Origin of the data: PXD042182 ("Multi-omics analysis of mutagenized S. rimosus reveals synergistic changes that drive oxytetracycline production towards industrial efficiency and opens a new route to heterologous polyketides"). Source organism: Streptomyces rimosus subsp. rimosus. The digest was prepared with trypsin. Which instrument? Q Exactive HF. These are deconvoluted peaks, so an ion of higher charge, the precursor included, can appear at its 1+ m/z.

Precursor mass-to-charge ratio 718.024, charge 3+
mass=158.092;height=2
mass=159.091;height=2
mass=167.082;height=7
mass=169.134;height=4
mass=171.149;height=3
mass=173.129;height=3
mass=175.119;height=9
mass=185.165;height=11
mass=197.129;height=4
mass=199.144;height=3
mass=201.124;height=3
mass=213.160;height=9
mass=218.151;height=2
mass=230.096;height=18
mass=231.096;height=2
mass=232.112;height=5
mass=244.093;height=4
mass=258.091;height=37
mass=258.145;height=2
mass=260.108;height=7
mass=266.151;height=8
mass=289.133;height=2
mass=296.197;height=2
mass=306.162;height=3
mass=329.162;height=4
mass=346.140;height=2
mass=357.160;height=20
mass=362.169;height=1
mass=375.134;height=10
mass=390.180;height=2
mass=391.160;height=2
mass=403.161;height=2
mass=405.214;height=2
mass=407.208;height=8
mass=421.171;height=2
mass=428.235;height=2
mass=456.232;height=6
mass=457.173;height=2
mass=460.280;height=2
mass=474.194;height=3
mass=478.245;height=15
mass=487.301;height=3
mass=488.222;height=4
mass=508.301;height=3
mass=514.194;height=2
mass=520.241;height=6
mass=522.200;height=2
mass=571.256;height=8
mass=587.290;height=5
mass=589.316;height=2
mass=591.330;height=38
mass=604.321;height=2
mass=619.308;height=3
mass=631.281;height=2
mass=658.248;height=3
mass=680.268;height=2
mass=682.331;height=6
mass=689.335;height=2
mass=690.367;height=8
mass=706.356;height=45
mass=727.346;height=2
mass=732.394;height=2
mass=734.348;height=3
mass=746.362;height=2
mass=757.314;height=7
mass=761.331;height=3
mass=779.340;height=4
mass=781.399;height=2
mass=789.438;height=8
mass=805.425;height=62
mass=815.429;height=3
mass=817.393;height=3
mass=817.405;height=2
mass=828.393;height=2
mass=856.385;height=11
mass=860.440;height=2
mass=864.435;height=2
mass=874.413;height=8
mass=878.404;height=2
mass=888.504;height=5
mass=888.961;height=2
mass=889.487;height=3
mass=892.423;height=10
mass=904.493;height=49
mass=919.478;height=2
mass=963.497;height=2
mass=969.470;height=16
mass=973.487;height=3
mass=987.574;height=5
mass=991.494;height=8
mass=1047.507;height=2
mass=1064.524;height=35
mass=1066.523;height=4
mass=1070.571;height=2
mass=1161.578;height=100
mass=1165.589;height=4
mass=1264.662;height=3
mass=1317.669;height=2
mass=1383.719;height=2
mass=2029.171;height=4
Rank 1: VIMQDFTGVPC(+57.02)VVDLATMR (prob. 99%)
Mods: carbamidomethylation on C11
Molecular formula: C93H154N24O28S3
Calculated monoisotopic mass: 2151.0527 Da
Bond coverage: 14 of 18
From protein: Aconitate hydratase (acnA, A0ABY3YWV9)
Species: Streptomyces rimosus
Measured neutral mass: 2151.050 Da
Residues the ladder does not order: V1-I2, M3-D5, F6-T7
Fragment matches: 158.092 is y1-NH3, 169.134 is internal VP-CO, 171.149 is internal VV-CO, 175.119 is y1, 185.165 is a2, 197.129 is internal VP, 199.144 is internal VV, 213.160 is b2, 230.096 is internal PC(+57.02)-CO, 232.112 is internal MQ-CO, 244.093 is internal QD, 258.091 is internal PC(+57.02), 258.145 is internal TGV, 260.108 is internal MQ, 289.133 is y2-NH3, 306.162 is y2, 357.160 is internal VPC(+57.02), 375.134 is internal MQD, 390.180 is y3-NH3, 391.160 is internal QDF, 405.214 is internal FTGV, 407.208 is y3, 421.171 is internal DFTG, 456.232 is internal VPC(+57.02)V, 478.245 is y4, 488.222 is internal IMQD, 522.200 is internal MQDF, 571.256 is internal PC(+57.02)VVD, 587.290 is b5, 591.330 is y5, 689.335 is y6-NH3, 706.356 is y6, 805.425 is y7, 817.393 is b7-H2O, 864.435 is a8, 874.413 is b8-H2O, 892.423 is b8, 904.493 is y8, 963.497 is a9, 973.487 is b9-H2O, 991.494 is b9, 1047.507 is y9-NH3, 1064.524 is y9, 1161.578 is y10, 1317.669 is y12